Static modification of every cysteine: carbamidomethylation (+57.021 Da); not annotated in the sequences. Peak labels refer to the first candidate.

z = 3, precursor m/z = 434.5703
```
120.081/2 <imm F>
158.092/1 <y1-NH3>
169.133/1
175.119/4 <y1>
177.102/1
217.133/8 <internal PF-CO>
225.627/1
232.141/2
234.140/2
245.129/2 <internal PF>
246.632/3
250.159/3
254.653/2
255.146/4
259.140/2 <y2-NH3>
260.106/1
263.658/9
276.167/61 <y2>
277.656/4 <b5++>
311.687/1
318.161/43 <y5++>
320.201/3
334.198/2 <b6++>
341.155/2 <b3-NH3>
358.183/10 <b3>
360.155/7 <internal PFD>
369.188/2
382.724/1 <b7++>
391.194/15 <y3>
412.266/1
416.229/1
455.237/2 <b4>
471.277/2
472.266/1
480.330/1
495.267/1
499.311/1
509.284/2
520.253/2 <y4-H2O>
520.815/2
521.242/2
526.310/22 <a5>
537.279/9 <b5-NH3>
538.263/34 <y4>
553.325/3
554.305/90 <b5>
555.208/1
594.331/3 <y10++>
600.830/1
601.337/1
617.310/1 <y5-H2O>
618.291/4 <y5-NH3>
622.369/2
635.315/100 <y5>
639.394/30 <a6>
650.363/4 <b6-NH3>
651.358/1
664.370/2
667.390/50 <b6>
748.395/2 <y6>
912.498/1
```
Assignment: NSRPVLPFDTR (confidence 99%)
Mass error: +0.2 ppm | Bond coverage: 9 of 10 | Protein's organism: Ferrimicrobium acidiphilum

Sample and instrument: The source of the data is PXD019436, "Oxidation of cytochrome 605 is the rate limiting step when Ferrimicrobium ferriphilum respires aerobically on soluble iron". The sample is from Ferrimicrobium acidiphilum DSM 19497. Experimental condition: strain: DSM 19497; material: cells. Proteolysis: trypsin. Mass spectrometer Orbitrap Fusion, fragmentation HCD.